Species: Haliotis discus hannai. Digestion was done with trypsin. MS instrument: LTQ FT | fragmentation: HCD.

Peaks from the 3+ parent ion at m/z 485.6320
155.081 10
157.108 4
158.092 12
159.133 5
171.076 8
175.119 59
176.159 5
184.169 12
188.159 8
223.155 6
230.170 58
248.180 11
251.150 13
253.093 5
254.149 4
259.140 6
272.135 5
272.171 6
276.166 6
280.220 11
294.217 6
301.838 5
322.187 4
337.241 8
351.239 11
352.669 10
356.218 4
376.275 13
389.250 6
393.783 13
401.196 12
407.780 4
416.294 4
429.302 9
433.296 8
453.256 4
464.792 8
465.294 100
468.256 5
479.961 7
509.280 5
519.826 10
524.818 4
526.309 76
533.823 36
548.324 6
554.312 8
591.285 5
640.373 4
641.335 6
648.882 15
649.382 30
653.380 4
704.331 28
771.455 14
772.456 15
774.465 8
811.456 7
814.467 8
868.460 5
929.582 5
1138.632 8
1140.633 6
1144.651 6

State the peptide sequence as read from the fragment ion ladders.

With m/z 485.6320 and charge 3+, the precursor has a neutral mass of 1453.874 Da.

In the y series, reading runs from the C-terminus and begins at water plus a proton (19.018):
y1 175.119: +156.101 = R
y2 276.166: +101.047 = T
y3 389.250: +113.084 = L/I
y4 526.309: +137.059 = H
y 868.460: +342.151 = a stretch that the mass alone does not identify
Delta (MH+ - last y): 586.42 = K(+229.16) with the terminal +229.16

The steps fix (+229.16)-K(+229.16)[342.151]HLTR, where a mass stands for residues that they leave open. Any L could be I.

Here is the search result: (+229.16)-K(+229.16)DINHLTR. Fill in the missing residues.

The gap of 342.151 is DIN, calculated 342.154.
Its calculated mass is 1453.877 Da, and the precursor gives 1453.874.

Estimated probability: 95%
Peak labels: 175.119 -> y1, 276.166 -> y2, 389.250 -> y3, 526.309 -> y4, 868.460 -> y7, 294.217 -> b1^2+, 929.582 -> b4, 465.294 -> b4^2+, 533.823 -> b5^2+, 157.108 -> y1-H2O, 158.092 -> y1-NH3, 259.140 -> y2-NH3, 509.280 -> y4-NH3, 524.818 -> b5-H2O^2+, 479.961 -> p-NH3^3+, 223.155 -> int. HL-CO, 251.150 -> int. HL, 230.170 -> cleaved tag